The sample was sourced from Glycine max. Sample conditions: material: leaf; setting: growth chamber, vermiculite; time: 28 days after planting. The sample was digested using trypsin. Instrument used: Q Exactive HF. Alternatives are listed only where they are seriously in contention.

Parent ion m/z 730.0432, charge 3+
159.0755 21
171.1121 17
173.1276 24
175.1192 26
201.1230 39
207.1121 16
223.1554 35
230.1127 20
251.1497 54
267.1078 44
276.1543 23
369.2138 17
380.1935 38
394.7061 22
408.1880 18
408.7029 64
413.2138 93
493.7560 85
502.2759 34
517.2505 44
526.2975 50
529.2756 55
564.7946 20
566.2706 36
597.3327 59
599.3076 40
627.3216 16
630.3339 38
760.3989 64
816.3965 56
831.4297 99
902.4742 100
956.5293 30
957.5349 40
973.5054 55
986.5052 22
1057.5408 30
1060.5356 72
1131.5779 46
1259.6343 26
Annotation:
  276.15 y(2)
  413.21 y(3)
  207.11 y(3)++
  526.30 y(4)
  597.33 y(5)
  760.40 y(6)
  831.43 y(7)
  902.47 y(8)
  973.51 y(9)
  1060.54 y(10)
  1131.58 y(11)
  1259.63 y(13)
  251.15 b(2)
  380.19 b(3)
  517.25 b(4)
  630.33 b(5)
  816.40 b(7)
  408.70 b(7)++
  986.51 b(9)
  493.76 b(9)++
  1057.54 b(10)
  529.28 b(10)++
  564.79 b(11)++
  599.31 b(12)-H2O++
  223.16 a(2)
  159.08 AS internal
  171.11 LG internal
  230.11 AAS internal
  267.11 EH internal
Possible sequences:
1. HLEHLGELGAASAAAYALHEK | confident, 99%
Molecular formula: C97H150N28O30
Calculated monoisotopic mass: 2187.1073 Da
Precursor mass error: +0.2 ppm
Bonds covered: 17 of 20
Measured neutral mass: 2187.108 Da
Order taken from the database: H1-L2, G6-E7, E20-K21